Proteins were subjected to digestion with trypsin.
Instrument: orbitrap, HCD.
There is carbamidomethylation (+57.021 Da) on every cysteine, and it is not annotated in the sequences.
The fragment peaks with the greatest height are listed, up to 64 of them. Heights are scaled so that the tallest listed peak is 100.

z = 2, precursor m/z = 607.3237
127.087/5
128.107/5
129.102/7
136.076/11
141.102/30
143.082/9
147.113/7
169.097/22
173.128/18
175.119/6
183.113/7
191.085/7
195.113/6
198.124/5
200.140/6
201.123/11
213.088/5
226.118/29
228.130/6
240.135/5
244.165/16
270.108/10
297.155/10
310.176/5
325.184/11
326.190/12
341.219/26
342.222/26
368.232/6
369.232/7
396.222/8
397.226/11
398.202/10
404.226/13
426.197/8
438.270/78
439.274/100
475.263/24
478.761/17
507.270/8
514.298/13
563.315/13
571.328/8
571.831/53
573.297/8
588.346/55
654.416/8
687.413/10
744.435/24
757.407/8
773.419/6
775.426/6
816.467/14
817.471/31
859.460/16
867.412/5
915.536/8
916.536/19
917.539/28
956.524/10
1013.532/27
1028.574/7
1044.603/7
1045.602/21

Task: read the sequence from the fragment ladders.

The precursor appears at m/z 607.3237 with charge 2+; its neutral mass is 1212.633 Da.

y series | from C-terminus | start H2O + H+ (19.018):
y1 175.119: +156.101 = R
y(n) 404.226: +229.107 = maybe Q + T; order not shown
y(n) 475.263: +71.037 = A
y(n) 588.346: +113.083 = L/I
y(n) 687.413: +99.067 = V
y(n) 744.435: +57.022 = G
y(n) 859.460: +115.025 = D
y(n) 956.524: +97.064 = P
y(n) 1013.532: +57.008 = G
Taking the last y ion from MH+ leaves 200.11 = maybe L/I + S, or T + V; order not shown

These steps get as far as [200.11 Da]GPDGVLA[229.107 Da]R, leaving the gaps open. I and L are not distinguished.

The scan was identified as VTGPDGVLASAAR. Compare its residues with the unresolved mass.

200.11 Da is VT, whose residues add up to 200.116.
229.107 Da is SAA, whose residues add up to 229.106.
The peptide's calculated mass is 1212.646 Da.

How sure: probable
Interpreted peaks: 173.128 a_2, 175.119 y_1, 183.113 b_2-H2O, 201.123 b_2, 240.135 b_3-H2O, 270.108 int. GPD, 404.226 y_4, 475.263 y_5, 478.761 y_10^2+, 507.270 y_11^2+, 571.328 y_6-NH3, 588.346 y_6, 687.413 y_7, 744.435 y_8, 859.460 y_9, 956.524 y_10, 1013.532 y_11
Probably mixed in: APQVYTIPPPK, 2+, precursor 605.84. Ions: 147.113 y_1, 169.097 b_2, 244.165 y_2, 297.155 b_3, 341.219 y_3, 396.222 b_4, 438.270 y_4, 773.419 b_7